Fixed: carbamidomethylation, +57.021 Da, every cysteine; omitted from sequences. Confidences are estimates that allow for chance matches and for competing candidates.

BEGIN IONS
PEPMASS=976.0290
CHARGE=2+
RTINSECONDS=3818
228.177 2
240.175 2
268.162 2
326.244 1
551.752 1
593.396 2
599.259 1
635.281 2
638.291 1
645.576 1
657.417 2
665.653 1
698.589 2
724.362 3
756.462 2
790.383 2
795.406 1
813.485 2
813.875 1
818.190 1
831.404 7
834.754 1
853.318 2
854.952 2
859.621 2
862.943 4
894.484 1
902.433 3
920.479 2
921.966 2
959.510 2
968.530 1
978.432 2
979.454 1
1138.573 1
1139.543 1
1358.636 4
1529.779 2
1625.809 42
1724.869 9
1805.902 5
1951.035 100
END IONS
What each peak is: 635.28 is y5; 831.40 is y7 +PV; 902.43 is y8 +A; 1138.57 is y10 +HV; 1358.64 is y12 +YG; 1625.81 is y15 +PGI; 1724.87 is y16 +V; 862.94 is y16^2; 326.24 is b3 +ILV; 593.40 is b6 +PGI; 756.46 is b7 +Y; 813.49 is b8 +G; 1951.04 is p; 268.16 is internal PGI
Peptide call: ILVPGIYGHVAPVTEEEK - fairly high
Formula: C90H143N21O27 | Calculated mass: 1950.0462 Da | Intensity explained: 79% | From protein: Carnosine dipeptidase 1 (CNDP1, F1MWP9) | Neutral mass: 1950.043 Da | Residues the ladder does not order: P4-I6, H9-V10, P12-V13, T14-K18

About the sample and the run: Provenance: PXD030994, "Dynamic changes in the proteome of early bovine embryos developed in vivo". Species: Bos taurus. Digestion protease: trypsin. Instrument: timsTOF Pro.